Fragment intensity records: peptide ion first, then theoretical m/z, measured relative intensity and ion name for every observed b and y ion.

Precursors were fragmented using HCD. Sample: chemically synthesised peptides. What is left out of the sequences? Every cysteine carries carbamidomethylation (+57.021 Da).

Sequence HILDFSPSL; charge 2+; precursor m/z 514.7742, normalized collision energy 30
110.0706 130 [immonium H];
132.1019 180 [y1];
219.1339 130 [y2];
251.1503 340 [b2];
316.1867 909 [y3];
357.1845 40 [b6²⁺];
364.2343 90 [b3];
403.2187 50 [y4];
405.7109 20 [b7²⁺];
449.2269 30 [b8²⁺];
479.2613 210 [b4];
626.3297 290 [b5];
713.3617 999 [b6];
897.4465 160 [b8]

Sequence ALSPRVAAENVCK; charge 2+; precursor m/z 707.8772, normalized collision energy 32
147.1128 260 [y1];
185.1284 130 [b2];
272.1605 90 [b3];
307.1435 999 [y2];
406.2119 140 [y3];
448.2534 30 [b9²⁺];
505.2749 130 [b10²⁺];
520.2548 120 [y4];
554.8091 80 [b11²⁺];
572.3006 110 [y10²⁺];
615.8166 80 [y11²⁺];
695.4199 40 [b7];
766.4570 80 [b8];
791.3716 30 [y7];
890.4400 30 [y8];
895.4996 420 [b9];
1009.5425 819 [b10];
1108.6110 609 [b11];
1268.6416 200 [b12]

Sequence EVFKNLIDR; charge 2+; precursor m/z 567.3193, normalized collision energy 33
175.1190 360 [y1];
229.1183 240 [b2];
290.1459 90 [y2];
376.1867 10 [b3];
379.7296 170 [y6²⁺];
403.2299 170 [y3];
453.2638 370 [y7²⁺];
502.7980 60 [y8²⁺];
504.2816 10 [b4];
516.3140 270 [y4];
618.3246 30 [b5];
630.3569 999 [y5];
731.4086 40 [b6];
758.4519 480 [y6];
905.5203 609 [y7];
959.5197 30 [b8]

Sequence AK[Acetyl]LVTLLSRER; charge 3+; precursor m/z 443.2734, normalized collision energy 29
175.1190 30 [y1];
242.1499 150 [b2];
355.2340 20 [b3];
387.2350 10 [y6²⁺];
437.7589 90 [y7²⁺];
487.2931 310 [y8²⁺];
543.8351 999 [y9²⁺];
628.8879 120 [y10²⁺];
660.3787 10 [y5];
874.5105 10 [y7]

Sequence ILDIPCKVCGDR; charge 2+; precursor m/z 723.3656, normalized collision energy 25
175.1190 70 [y1];
227.1754 90 [b2];
342.2024 569 [b3];
347.1674 20 [y3];
455.2864 100 [b4];
496.2260 380 [y8²⁺];
507.1980 50 [y4];
552.7681 390 [y9²⁺];
606.2664 40 [y5];
610.2816 170 [y10²⁺];
666.8235 130 [y11²⁺];
734.3614 30 [y6];
894.3920 40 [y7];
939.5332 30 [b8];
991.4448 999 [y8];
1104.5288 30 [y9];
1219.5558 140 [y10];
1271.6123 20 [b11]

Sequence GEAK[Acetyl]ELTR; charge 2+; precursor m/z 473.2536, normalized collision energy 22
175.1190 110 [y1];
187.0713 519 [b2];
258.1085 150 [b3];
276.1666 250 [y2];
344.7030 120 [y5²⁺];
380.2216 999 [y6²⁺];
389.2507 220 [y3];
428.2140 190 [b4];
444.7429 40 [y7²⁺];
518.2933 639 [y4];
557.2566 60 [b5];
670.3406 80 [b6];
688.3988 380 [y5];
759.4359 679 [y6];
771.3883 30 [b7]

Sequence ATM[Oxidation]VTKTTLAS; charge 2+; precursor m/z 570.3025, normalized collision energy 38
106.0499 869 [y1];
173.0921 529 [b2];
177.0870 999 [y2];
290.1711 50 [y3];
320.1275 749 [b3];
324.6729 20 [b6²⁺];
419.1959 280 [b4];
425.7206 50 [b8²⁺];
520.2436 250 [b5];
620.3614 180 [y6];
648.3385 100 [b6];
721.4091 350 [y7];
749.3862 150 [b7];
820.4775 200 [y8];
850.4339 220 [b8];
963.5179 90 [b9];
967.5129 80 [y9]

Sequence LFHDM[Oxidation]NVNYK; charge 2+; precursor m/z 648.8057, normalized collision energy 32
147.1128 250 [y1];
261.1598 50 [b2];
310.1761 300 [y2];
387.6656 20 [b6²⁺];
398.2187 260 [b3];
424.2191 190 [y3];
437.1998 20 [b7²⁺];
494.2213 10 [b8²⁺];
513.2456 100 [b4];
518.7295 999 [y8²⁺];
523.2875 40 [y4];
592.2637 260 [y9²⁺];
637.3304 60 [y5];
660.2810 30 [b5];
774.3239 120 [b6];
784.3658 100 [y6];
873.3923 120 [b7];
899.3928 310 [y7];
987.4353 130 [b8];
1036.4517 170 [y8];
1150.4987 30 [b9]